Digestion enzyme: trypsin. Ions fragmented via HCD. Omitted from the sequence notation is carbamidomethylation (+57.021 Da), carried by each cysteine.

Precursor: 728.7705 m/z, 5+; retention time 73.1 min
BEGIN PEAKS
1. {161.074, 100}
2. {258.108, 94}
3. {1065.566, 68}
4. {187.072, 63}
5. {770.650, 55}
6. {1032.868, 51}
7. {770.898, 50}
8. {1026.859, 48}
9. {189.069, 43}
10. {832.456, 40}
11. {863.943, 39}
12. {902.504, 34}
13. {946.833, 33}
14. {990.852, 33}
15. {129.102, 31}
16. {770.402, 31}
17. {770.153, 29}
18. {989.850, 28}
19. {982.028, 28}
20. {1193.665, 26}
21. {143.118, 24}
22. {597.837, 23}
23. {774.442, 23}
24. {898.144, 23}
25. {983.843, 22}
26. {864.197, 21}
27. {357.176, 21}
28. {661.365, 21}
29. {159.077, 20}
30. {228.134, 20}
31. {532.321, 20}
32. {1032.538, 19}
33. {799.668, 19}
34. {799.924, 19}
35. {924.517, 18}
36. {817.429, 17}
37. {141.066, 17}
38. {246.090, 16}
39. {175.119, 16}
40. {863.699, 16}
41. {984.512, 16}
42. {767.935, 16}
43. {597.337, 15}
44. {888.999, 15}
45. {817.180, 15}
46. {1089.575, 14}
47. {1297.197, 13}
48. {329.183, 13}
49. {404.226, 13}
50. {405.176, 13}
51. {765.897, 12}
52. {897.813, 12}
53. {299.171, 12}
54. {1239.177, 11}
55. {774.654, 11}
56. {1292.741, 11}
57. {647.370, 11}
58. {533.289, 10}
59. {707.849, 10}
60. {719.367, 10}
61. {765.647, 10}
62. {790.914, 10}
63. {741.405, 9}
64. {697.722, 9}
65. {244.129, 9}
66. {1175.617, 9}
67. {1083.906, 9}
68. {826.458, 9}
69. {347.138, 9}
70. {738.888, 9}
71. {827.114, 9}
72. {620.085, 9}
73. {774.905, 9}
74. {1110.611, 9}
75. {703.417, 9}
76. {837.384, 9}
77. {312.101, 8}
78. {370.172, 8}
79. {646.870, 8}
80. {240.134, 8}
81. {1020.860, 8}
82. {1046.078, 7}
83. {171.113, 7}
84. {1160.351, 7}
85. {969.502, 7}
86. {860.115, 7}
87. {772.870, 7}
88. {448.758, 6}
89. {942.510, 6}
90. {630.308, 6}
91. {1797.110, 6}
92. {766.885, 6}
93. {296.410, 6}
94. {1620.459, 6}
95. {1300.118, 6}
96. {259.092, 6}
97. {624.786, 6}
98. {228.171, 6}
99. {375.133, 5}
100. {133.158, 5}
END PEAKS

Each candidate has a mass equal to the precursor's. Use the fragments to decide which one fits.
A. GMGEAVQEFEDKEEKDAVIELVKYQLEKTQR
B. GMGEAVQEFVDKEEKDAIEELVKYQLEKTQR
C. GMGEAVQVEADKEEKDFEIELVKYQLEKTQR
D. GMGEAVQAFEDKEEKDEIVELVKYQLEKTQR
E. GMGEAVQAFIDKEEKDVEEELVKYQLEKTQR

Answer: B (GMGEAVQEFVDKEEKDAIEELVKYQLEKTQR). Looking at matched b and y ions, we get 21 for A, 29 for B, 20 for C, 19 for D and 20 for E.

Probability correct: 0.99
Peaks accounted for: 161.074 is a2, 175.119 is y1, 189.069 is b2, 246.090 is b3, 258.108 is int(GEA), 299.171 is int(AVQ), 347.138 is a4, 357.176 is int(VQE), 375.133 is b4, 404.226 is y3, 405.176 is int(QEF), 532.321 is y4, 533.289 is y8^2, 597.337 is y9^2, 646.870 is y10^2, 647.370 is y10^2 iso1, 661.365 is y5, 697.722 is y17^3, 703.417 is y11^2, 767.935 is y12^2, 774.442 is y6, 832.456 is y13^2, 888.999 is y14^2, 897.813 is y22^3, 898.144 is y22^3 iso1, 902.504 is y7, 924.517 is y15^2, 946.833 is y23^3, 982.028 is y16^2, 989.850 is y24^3, 1032.538 is y25^3, 1032.868 is y25^3 iso1, 1046.078 is y17^2, 1065.566 is y8, 1110.611 is y18^2, 1193.665 is y9, 1239.177 is y20^2, 1292.741 is y10